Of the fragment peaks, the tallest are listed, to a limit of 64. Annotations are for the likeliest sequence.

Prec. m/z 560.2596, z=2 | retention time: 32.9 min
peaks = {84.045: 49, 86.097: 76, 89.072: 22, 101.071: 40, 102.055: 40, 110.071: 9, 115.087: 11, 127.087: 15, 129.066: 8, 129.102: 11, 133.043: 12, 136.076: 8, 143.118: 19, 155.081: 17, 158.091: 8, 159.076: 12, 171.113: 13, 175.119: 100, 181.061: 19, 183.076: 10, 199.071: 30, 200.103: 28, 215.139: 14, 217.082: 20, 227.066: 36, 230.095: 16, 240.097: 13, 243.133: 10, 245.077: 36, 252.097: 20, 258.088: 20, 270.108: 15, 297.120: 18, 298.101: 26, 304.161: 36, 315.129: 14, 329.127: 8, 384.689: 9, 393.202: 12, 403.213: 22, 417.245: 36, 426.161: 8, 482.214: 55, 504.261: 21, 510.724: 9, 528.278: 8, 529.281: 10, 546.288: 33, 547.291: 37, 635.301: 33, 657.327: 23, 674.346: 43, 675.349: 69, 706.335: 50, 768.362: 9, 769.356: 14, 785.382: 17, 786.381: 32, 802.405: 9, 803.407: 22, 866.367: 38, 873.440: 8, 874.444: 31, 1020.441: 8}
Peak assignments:
- y1, 175.119
- y3, 403.213
- y4, 504.261
- y5, 635.301
- y6, 706.335
- y7, 866.367
- y8++, 482.214
- y9, 1020.441
- y9++, 510.724
- y1-NH3, 158.091
- a2, 129.102
- internal-PC(cam)A, 329.127
- imm(C(cam)), 133.043
Proposed sequence: VGPC(cam)AMTPMR - almost certain
Precursor error: +1.0 ppm; Explained intensity: 25%; Backbone bonds with an ion: 8 of 9; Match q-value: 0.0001; From protein: Amidohydrolase domain protein (MXAN_5705, Q1D0I0); Order taken from the database: P8-M9

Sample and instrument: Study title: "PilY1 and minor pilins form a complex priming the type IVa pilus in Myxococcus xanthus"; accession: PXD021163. Biological source: Myxococcus xanthus DK 1622. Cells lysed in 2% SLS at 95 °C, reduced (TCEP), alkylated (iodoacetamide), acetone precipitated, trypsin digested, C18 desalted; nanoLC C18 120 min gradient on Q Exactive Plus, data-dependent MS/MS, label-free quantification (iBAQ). Sample details: strain: DK1622 derivative. The digestion used trypsin.